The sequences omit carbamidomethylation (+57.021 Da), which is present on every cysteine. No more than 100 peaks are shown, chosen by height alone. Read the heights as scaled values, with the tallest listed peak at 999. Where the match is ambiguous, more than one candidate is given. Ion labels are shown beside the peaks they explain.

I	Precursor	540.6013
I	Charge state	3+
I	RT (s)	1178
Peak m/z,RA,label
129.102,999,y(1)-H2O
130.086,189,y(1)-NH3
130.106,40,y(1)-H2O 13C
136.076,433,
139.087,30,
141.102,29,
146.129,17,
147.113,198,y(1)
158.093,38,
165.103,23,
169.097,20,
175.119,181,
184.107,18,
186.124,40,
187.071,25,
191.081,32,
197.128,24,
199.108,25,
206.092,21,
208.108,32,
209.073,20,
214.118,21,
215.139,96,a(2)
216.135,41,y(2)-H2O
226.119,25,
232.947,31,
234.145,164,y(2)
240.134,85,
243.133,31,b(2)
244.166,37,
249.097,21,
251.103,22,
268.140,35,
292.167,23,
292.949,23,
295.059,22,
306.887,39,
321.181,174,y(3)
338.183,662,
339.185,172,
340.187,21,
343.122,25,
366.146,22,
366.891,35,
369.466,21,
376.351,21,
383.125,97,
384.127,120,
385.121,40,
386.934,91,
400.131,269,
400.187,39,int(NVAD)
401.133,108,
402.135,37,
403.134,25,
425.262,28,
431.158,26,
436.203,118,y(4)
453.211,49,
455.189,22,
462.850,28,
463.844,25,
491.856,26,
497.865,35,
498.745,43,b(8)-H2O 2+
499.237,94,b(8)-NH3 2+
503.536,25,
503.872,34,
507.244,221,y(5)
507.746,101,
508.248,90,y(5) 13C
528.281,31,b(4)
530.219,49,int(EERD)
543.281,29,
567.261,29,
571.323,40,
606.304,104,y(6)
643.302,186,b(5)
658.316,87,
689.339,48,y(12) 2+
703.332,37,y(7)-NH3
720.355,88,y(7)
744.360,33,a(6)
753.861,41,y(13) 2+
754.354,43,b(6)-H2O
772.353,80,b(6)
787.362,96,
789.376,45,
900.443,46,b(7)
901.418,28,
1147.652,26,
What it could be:
* IEERDEKNVADSSK (high, 99%)
Calculated monoisotopic mass: 1618.7798 Da
Precursor error: +1.4 ppm
Explained intensity: 46%
From protein: Trypsin domain/PDZ domain protein (TDE_2300, Q73KB9)
Species: Treponema denticola

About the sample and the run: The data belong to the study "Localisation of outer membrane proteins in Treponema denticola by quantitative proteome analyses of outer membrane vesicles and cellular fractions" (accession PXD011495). The sample material stems from Treponema denticola ATCC 35405. Sample conditions: strain: ATCC 35405. enzyme=trypsin. The measurements were made on Q Exactive.